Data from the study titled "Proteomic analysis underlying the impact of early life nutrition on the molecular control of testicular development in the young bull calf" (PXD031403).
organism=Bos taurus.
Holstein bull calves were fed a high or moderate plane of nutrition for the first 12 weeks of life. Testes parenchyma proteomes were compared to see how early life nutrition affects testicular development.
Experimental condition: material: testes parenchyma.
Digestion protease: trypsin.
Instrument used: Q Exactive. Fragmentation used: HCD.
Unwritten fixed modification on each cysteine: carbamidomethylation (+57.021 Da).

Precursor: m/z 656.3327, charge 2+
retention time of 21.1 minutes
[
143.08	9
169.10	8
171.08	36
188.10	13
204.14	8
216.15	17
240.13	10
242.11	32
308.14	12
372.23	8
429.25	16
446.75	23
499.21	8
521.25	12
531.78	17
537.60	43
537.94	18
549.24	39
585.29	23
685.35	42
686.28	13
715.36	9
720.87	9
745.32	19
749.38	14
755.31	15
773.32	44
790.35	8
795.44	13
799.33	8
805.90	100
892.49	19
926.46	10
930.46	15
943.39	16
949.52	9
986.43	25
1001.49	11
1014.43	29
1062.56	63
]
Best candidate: AAPAAGSAPAAAEEK
Posterior probability: 70%
Alternatives: something unlisted (30%)
Observed mass: 1310.651 Da
Interpreted peaks:
715.36  y7
930.46  y10
1001.49  y11
585.29  y13²⁺
143.08  b2
240.13  b3